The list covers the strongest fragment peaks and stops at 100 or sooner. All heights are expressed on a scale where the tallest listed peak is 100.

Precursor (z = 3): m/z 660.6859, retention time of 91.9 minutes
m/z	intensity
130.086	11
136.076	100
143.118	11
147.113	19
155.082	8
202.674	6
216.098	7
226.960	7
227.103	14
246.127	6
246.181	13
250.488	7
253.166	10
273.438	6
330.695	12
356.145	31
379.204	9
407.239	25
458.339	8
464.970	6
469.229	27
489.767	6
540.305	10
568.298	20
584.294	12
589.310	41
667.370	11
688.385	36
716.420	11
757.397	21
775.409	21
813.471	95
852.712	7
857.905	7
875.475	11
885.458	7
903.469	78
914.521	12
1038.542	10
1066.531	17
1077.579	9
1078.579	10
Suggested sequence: [Carbamidomethyl]-LRFDVSQYTPEEIVVK
Reliability: 60%
Alternatives: LRFD[Carbamidomethyl]VSQYTPEEIVVK (10%); something unlisted (30%)
Same sequence; the site is what is uncertain.
Precursor neutral mass: 1979.036 Da
Explained peaks, taking the likeliest candidate:
136.076 imm Y
813.471 y7
903.469 b7
589.310 b4
688.385 b5
356.145 internal PEE
469.229 internal PEEI
407.239 y7++
757.397 b6-H2O
775.409 b6
568.298 internal PEEIV
147.113 y1
1066.531 b8
227.103 internal PE
246.181 y2
584.294 b9++
914.521 y8
143.118 a1
716.420 y6
667.370 internal PEEIVV
875.475 a7
130.086 y1-NH3
1038.542 a8
1078.579 y9 isotope
1077.579 y9
379.204 b6-H2O++
458.339 y4
885.458 b7-H2O
216.098 internal SQ

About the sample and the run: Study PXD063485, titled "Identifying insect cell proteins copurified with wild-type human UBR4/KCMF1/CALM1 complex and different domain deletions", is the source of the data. The material is from Trichoplusia ni. Sample details: strain: High Five cells; material: purified recombinant human UBR4/KCMF1/CALM1 complex with copurified insect proteins; extract: HisTrap affinity and size-exclusion purification. For digestion, trypsin was used. These are HCD spectra acquired on Orbitrap Exploris 480.